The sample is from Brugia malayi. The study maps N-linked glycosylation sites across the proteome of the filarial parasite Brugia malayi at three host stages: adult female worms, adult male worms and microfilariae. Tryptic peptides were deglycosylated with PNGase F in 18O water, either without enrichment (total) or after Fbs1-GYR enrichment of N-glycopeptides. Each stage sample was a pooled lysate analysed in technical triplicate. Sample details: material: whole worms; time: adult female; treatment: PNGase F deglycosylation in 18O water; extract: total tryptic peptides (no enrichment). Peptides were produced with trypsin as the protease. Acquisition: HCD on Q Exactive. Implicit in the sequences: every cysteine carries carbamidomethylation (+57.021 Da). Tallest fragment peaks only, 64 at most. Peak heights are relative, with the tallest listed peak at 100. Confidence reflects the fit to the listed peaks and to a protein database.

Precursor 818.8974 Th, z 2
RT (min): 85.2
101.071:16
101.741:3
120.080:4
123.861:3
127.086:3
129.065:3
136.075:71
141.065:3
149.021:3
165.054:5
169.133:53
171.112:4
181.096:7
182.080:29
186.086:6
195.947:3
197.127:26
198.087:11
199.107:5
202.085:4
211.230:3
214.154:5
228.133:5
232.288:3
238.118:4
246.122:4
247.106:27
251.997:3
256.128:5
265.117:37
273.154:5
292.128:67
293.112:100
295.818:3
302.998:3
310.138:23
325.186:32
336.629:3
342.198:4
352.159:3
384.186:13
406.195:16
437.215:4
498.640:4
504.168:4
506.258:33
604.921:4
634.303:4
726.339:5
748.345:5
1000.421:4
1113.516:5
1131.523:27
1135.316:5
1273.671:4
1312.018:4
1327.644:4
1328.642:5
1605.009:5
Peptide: YEILDGGPTGQPVQY 99%
Modified residues: none; Formula: C74H109N17O25; Theoretical neutral mass: 1635.7781 Da; Share of listed intensity explained: 80%; Source protein: Bm3465 (Bm3465, A0A0H5S4L9); Observed mass: 1635.780 Da; Specificity: one end was not made by the enzyme
Interpreted peaks: 293.112 [b2], 136.075 [Imm-Y], 292.128 [y2-H2O], 169.133 [internal PV-CO], 265.117 [a2], 506.258 [y4], 325.186 [internal QPV], 182.080 [y1], 1131.523 [b11], 197.127 [internal PV], 310.138 [y2], 101.071 [Imm-Q], 406.195 [b3], 384.186 [internal PTGQ], 181.096 [internal PT-H2O], 186.086 [internal GQ], 256.128 [internal GPT], 1328.642 [b13 isotope], 199.107 [internal PT], 1113.516 [b11-H2O], 748.345 [b7], 228.133 [internal VQ], 1327.644 [b13], 634.303 [b5], 171.112 [internal PT-CO], 238.118 [internal GPT-H2O], 342.198 [internal ILD]